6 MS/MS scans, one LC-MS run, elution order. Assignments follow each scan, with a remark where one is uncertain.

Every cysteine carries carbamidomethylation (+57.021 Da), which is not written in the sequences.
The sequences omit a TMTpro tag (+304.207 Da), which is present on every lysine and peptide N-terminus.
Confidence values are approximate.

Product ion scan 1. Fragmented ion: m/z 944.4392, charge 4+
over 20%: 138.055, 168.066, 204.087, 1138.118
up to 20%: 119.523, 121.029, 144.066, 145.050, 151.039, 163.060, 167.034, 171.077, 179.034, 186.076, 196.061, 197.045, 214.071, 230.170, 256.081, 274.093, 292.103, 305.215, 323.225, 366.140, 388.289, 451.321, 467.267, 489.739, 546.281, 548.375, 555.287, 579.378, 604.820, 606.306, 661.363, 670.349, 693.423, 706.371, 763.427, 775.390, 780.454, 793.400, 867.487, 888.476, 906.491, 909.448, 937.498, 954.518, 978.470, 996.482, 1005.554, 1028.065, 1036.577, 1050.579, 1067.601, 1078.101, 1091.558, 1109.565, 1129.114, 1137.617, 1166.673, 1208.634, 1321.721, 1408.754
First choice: SENASLVLSSSNQK with an N-glycan of about 1703 Da, composition not settled
Est. probability: 90%
Peaks accounted for: y1 +K (451.321); y2 +Q (579.378); y3 +N (693.423); y4 +S (780.454); y5 +S (867.487); y6 +S (954.518); y7 +L (1067.601); y8 +V (1166.673); b4 (706.371); b5 +S (793.400); b6 +L (906.491); b7 +V (1005.554); y4-NH3 (763.427); y6-NH3 (937.498); y7-NH3 (1050.579); b5-H2O (775.390); b6-H2O (888.476); HexNAc fragment (138.055); HexNAc fragment (144.066); HexNAc-2H2O (168.066); HexNAc-H2O (186.076); HexNAc (204.087); HexHexNAc (366.140); Y0^2 (1036.577); Y1^2 (1138.118); intact tag (305.215)

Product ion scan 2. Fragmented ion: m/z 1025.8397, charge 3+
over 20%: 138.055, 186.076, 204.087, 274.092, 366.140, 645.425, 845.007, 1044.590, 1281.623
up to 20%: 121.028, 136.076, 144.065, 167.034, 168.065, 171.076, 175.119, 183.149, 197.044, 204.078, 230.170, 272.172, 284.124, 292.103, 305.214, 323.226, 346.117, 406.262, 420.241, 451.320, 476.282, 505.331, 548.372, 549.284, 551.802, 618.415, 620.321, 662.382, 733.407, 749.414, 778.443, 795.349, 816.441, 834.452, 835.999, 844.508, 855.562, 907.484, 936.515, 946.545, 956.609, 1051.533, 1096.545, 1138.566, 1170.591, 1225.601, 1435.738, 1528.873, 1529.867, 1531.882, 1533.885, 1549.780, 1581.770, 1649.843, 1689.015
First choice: DEAIT(+1386.49)PLPPK
Est. probability: 90%
Monoisotopic mass: 3074.4926 Da
Bond coverage: 8 of 9
Peaks accounted for: y1 +K (451.320); y2 +P (548.372); y3 +P (645.425); y5 +PL (855.562); y6 +T (956.609); b1 +D (420.241); b2 +E (549.284); b3 +A (620.321); b4 +I (733.407); b5 +T (834.452); b7 +PL (1044.590); b5-H2O (816.441); HexNAc fragment (138.055); HexNAc fragment (144.065); HexNAc-2H2O (168.065); HexNAc-H2O (186.076); HexNAc (204.087); NeuAc-H2O (274.092); NeuAc (292.103); HexHexNAc (366.140); Y0^2 (845.007); Y1^2 (946.545); Y0 (1689.015); intact tag (305.214)

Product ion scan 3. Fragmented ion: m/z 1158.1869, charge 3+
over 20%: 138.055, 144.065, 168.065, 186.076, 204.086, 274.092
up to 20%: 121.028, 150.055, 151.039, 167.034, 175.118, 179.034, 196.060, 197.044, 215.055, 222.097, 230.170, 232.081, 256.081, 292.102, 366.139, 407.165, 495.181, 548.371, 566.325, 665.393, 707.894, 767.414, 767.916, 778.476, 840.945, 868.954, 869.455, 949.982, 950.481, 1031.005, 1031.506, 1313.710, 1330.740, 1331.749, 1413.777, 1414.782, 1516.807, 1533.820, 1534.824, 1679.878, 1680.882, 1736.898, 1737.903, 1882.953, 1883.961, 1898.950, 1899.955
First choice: NFVITYN(+2141.79)R
Est. probability: 90%
Monoisotopic mass: 3471.5246 Da
Bond coverage: 4 of 7
Peaks accounted for: y1 +R (175.118); b2 +NF (566.325); b3 +V (665.393); b4 +I (778.476); HexNAc fragment (138.055); HexNAc fragment (144.065); HexNAc-2H2O (168.065); HexNAc-H2O (186.076); HexNAc (204.086); NeuAc-H2O (274.092); NeuAc (292.102); HexHexNAc (366.139); Y1^2 (767.414); Y2^2 (868.954); Y3^2 (949.982); Y4^2 (1031.005); Y0 (1330.740); Y1 (1533.820); Y1+Fuc (1679.878); Y2 (1736.898); Y2+Fuc (1882.953); Y3 (1898.950); Y1^2 isotope (767.916); Y2^2 isotope (869.455); Y3^2 isotope (950.481); Y4^2 isotope (1031.506); Y0 isotope (1331.749); Y1 isotope (1534.824); Y1+Fuc isotope (1680.882); Y2 isotope (1737.903); Y2+Fuc isotope (1883.961); Y3 isotope (1899.955)

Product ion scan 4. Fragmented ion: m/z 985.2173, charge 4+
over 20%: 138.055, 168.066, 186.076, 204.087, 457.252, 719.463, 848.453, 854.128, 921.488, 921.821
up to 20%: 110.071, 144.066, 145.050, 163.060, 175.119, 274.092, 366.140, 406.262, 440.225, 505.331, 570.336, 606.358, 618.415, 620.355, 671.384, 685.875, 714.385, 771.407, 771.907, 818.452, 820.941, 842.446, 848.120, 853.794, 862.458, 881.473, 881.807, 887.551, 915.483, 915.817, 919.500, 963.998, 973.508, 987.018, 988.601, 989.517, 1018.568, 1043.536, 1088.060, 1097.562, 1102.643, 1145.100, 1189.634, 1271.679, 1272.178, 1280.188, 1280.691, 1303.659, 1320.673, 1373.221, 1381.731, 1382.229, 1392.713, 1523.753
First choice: TVLTPATNHMGN(+1378.48)VTFTIPANR
Est. probability: 90%
Monoisotopic mass: 3936.8357 Da
Bond coverage: 17 of 20
Peaks accounted for: y1 +R (175.119); y4 +PAN (457.252); y5 +I (570.336); y6 +T (671.384); y7 +F (818.452); y8 +T (919.500); y9 +V (1018.568); y11 +GN (1189.634); y12 +M (1320.673); b1 +T (406.262); b2 +V (505.331); b3 +L (618.415); b4 +T (719.463); b6 +PA (887.551); b7 +T (988.601); b8 +N (1102.643); b9^2 +H (620.355); b10^2 +M (685.875); b11^2 +G (714.385); b12^2 +N (771.407); b13^2 +V (820.941); y4-NH3 (440.225); b14-H2O^2 (862.458); b16-NH3^2 (987.018); HexNAc fragment (138.055); HexNAc fragment (144.066); HexNAc-2H2O (168.066); HexNAc-H2O (186.076); HexNAc (204.087); HexHexNAc (366.140); Y0^3 (853.794); Y1^3 (921.488); Y0^2 (1280.188); Y1^2 (1381.731); H immonium (110.071); b12^2 isotope (771.907); Y0^3 isotope (854.128); Y1^3 isotope (921.821); Y0^2 isotope (1280.691)

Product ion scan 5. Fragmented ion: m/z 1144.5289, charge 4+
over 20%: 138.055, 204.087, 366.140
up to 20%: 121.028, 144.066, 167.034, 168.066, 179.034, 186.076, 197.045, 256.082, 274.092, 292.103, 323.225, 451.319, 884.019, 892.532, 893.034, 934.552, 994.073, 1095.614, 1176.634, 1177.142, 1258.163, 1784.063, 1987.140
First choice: no peptide assigned

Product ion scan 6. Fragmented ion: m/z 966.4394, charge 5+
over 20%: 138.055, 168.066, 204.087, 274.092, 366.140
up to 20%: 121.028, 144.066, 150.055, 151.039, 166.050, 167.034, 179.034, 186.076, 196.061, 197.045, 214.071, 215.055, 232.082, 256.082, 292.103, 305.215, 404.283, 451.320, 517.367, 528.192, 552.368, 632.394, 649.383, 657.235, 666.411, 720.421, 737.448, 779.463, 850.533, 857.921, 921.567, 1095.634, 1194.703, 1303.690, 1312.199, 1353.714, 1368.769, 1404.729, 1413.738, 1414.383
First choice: VIDFN(+2204.77)CTTSSVSSALANTK
Est. probability: 90%
Monoisotopic mass: 4827.1545 Da
Bond coverage: 13 of 18
Peaks accounted for: y1 +K (451.320); y2 +T (552.368); y3 +N (666.411); y4 +A (737.448); y5 +L (850.533); y6 +A (921.567); y8 +SS (1095.634); y9 +V (1194.703); y11 +SS (1368.769); b1 +V (404.283); b2 +I (517.367); b3 +D (632.394); b4 +F (779.463); y3-NH3 (649.383); y4-NH3 (720.421); HexNAc fragment (138.055); HexNAc fragment (144.066); HexNAc-2H2O (168.066); HexNAc-H2O (186.076); HexNAc (204.087); NeuAc-H2O (274.092); NeuAc (292.103); HexHexNAc (366.140); Hex2HexNAc (528.192); HexHexNAcNeuAc (657.235); Y0^2 (1312.199); Y1^2 (1413.738); intact tag (305.215)

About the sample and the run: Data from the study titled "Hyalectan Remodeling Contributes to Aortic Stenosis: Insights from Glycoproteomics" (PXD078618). Species sampled: Homo sapiens. Recorded for this sample: material: aortic valve leaflet; extract: guanidine HCl extract, glycopeptide enriched (HILIC-Z); multiplexed groups: control valve, noncalcified and calcified regions of diseased valve, pooled reference. Enzyme used for proteolysis: trypsin. The measurements used Orbitrap Ascend as the mass spectrometer and HCD for fragmentation.